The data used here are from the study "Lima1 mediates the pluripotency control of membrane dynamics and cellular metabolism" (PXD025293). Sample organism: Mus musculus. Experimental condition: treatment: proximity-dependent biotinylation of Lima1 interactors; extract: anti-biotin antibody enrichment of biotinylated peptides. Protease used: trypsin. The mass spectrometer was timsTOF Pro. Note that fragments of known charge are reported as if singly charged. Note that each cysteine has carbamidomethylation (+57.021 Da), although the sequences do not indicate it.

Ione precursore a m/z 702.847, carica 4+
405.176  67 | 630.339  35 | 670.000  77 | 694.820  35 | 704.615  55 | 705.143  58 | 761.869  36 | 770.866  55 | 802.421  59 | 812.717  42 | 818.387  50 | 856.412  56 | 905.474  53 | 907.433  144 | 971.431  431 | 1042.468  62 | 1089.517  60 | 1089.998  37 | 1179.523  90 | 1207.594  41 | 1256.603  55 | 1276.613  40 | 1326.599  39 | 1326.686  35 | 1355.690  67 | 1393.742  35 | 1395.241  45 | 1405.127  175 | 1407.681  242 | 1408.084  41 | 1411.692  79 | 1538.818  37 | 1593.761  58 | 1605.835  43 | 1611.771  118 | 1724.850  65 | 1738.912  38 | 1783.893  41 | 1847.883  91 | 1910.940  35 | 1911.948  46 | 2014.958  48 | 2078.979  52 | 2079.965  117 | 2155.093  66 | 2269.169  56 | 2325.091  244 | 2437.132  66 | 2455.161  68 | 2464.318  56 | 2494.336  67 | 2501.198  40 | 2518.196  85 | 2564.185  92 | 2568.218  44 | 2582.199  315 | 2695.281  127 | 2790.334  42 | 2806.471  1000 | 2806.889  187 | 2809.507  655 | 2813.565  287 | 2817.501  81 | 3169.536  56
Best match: LLEQFVCAHTGIIFHAPYTGVCM[+15.9949]K
Certainty: near certain
Alternatives: n/a
Monoisotopic mass: 2807.3597 Da
Matched intensity: 32%
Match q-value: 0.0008
Neutral mass: 2807.359 Da
Fragment assignments:
  971.43 y8
  1042.47 y9
  1179.52 y10
  1326.60 y11
  1847.88 y16
  2078.98 y18
  1089.52 y19++
  2325.09 y20
  818.39 y21+++
  2582.20 y22
  2695.28 y23
  1256.60 b11
  907.43 y8-CH4SO
  1783.89 y16-CH4SO
  2014.96 y18-CH4SO
  2518.20 y22-CH4SO
  2564.19 y22-H2O
  405.18 int(EQF)
  2079.97 y18 iso1